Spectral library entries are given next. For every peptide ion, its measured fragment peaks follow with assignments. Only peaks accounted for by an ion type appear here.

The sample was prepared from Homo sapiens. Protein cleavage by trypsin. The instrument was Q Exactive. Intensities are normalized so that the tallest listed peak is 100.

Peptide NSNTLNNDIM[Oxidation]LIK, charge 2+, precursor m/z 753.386
129.102 ... 3 y1-H2O; 130.087 ... 2 y1-NH3; 147.113 ... 4 y1; 174.087 ... 2 a2; 185.056 ... 2 b2-NH3; 202.083 ... 6 b2; 215.140 ... 3 internal TL; 228.135 ... 2 internal LN; 260.197 ... 3 y2; 316.126 ... 3 b3
373.285 ... 3 y3; 399.164 ... 7 b4-H2O; 417.176 ... 3 b4; 520.316 ... 6 y4; 633.397 ... 7 y5; 684.429 ... 8 y6-CH4SO; 748.433 ... 10 y6; 862.469 ... 20 y7; 912.522 ... 72 y8-CH4SO; 976.516 ... 100 y8
1089.598 ... 20 y9; 1190.658 ... 39 y10
Confidence in the match: near certain, 99%